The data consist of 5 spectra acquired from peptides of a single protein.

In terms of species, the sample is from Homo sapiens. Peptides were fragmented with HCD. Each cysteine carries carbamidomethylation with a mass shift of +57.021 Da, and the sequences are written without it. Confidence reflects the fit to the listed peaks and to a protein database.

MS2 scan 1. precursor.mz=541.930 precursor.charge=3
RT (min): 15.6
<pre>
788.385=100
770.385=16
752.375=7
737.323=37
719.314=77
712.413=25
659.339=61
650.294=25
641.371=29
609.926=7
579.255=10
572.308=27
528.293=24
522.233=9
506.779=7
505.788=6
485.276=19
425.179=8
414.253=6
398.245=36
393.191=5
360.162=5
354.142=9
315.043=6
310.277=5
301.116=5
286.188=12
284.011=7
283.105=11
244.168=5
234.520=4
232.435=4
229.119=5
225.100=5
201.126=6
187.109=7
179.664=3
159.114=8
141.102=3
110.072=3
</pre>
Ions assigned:
- 110.072: immonium H
- 159.114: internal SV-CO
- 187.109: internal SV
- 201.126: internal VE-CO
- 225.100: b2
- 229.119: internal VE
- 244.168: y2
- 360.162: b8-H2O++
- 393.191: b4
- 398.245: y4
- 485.276: y5
- 522.233: b5
- 572.308: y6
- 579.255: b6
- 650.294: b7
- 659.339: y7
- 719.314: b8-H2O
- 737.323: b8
- 788.385: y8
Candidate sequences: {"HSPAEGASVESSSPGPK": "high, 99%"}

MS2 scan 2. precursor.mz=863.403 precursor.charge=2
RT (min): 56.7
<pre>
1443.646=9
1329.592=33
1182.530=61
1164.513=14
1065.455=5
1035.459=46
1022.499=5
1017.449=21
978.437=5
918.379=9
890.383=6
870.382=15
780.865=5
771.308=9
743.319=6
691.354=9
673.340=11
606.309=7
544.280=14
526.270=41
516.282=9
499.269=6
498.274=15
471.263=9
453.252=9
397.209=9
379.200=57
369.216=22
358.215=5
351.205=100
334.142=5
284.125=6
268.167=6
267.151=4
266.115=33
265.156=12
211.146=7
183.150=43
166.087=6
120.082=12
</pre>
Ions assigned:
- 120.082: immonium F
- 166.087: y1
- 183.150: internal PI-CO
- 211.146: internal PI
- 265.156: y2
- 266.115: b3-H2O
- 268.167: internal GPI
- 284.125: b3
- 358.215: internal PIF
- 369.216: a4
- 379.200: b4-H2O
- 397.209: b4
- 516.282: a5
- 526.270: b5-H2O
- 544.280: b5
- 606.309: y5
- 673.340: b6-H2O
- 691.354: b6
- 780.865: b14++
- 978.437: y8
- 1017.449: y9-H2O
- 1035.459: y9
- 1164.513: y10-H2O
- 1182.530: y10
- 1329.592: y11
- 1443.646: b13-H2O
Candidate sequences: {"EGPIFFGDEQHGFVF": "high, 99%"}

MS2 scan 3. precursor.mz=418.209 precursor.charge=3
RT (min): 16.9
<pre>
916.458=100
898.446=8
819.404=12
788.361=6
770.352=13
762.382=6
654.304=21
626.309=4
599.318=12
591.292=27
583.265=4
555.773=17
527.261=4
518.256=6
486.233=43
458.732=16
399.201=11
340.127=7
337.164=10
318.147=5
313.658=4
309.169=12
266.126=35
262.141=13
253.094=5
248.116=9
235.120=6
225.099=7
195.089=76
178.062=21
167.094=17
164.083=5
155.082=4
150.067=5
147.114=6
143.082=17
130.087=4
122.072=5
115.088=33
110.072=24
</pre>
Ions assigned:
- 110.072: immonium H
- 115.088: a2
- 130.087: y1-NH3
- 143.082: b2
- 147.114: y1
- 155.082: internal PG
- 167.094: internal GH-CO
- 195.089: internal GH
- 225.099: internal SH
- 235.120: internal HP
- 253.094: internal HD
- 262.141: y2
- 266.126: internal AGH
- 309.169: a4
- 318.147: internal PGY
- 337.164: b4
- 340.127: internal SHD
- 399.201: y3
- 458.732: y8++
- 486.233: y4
- 518.256: y9-H2O++
- 527.261: y9++
- 555.773: y10++
- 591.292: y11++
- 599.318: y5
- 626.309: a7
- 654.304: b7
- 762.382: y6
- 819.404: y7
- 898.446: y8-H2O
- 916.458: y8
Candidate sequences: {"AAGHPGYISHDK": "high, 99%"}

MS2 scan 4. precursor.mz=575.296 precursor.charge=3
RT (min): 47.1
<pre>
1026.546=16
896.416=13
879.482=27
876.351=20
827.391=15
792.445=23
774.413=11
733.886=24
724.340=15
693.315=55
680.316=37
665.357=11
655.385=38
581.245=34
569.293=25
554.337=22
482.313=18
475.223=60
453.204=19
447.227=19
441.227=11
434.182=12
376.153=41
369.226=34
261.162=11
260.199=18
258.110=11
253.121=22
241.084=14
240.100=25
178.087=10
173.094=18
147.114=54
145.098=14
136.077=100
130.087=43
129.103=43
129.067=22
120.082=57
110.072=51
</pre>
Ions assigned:
- 110.072: immonium H
- 120.082: immonium F
- 129.103: y1-H2O
- 130.087: y1-NH3
- 147.114: y1
- 240.100: b2-H2O
- 241.084: b2-NH3
- 258.110: b2
- 260.199: y2
- 261.162: internal FI
- 434.182: b4-H2O
- 441.227: internal HGFV
- 554.337: y4
- 569.293: precursor-H2O+++
- 581.245: b5-H2O
- 655.385: y5
- 665.357: y11++
- 680.316: b6-H2O
- 733.886: y12++
- 792.445: y6
- 827.391: b7-H2O
- 879.482: y7
- 1026.546: y8
Candidate sequences: {"EQHGFVFSHTFFIK": "high, 99%"}

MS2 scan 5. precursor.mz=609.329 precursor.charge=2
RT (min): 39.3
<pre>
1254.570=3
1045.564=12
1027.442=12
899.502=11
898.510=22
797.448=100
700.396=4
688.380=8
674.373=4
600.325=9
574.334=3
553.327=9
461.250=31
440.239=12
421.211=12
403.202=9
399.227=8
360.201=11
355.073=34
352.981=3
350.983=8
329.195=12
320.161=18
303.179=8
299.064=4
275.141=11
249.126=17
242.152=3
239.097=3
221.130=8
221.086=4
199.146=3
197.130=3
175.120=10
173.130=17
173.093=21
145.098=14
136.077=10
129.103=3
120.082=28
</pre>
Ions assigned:
- 120.082: immonium F
- 145.098: a2
- 173.093: b2
- 175.120: y1
- 221.130: internal FT-CO
- 249.126: internal FT
- 303.179: y2
- 320.161: b3
- 399.227: y6++
- 403.202: b4-H2O
- 421.211: b4
- 440.239: y3
- 553.327: y4
- 600.325: precursor-H2O++
- 700.396: y5
- 797.448: y6
- 1045.564: y8
Candidate sequences: {"TAFTPFLHQR": "high, 99%"}

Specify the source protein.
Folliculin (FLCN, Q8NFG4).

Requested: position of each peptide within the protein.
HSPAEGASVESSSPGPK (61-77), AAGHPGYISHDK (89-100), EGPIFFGDEQHGFVF (138-152), EQHGFVFSHTFFIK (146-159), TAFTPFLHQR (224-233).

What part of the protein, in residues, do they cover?
11% of the sequence (61 out of 579 residues).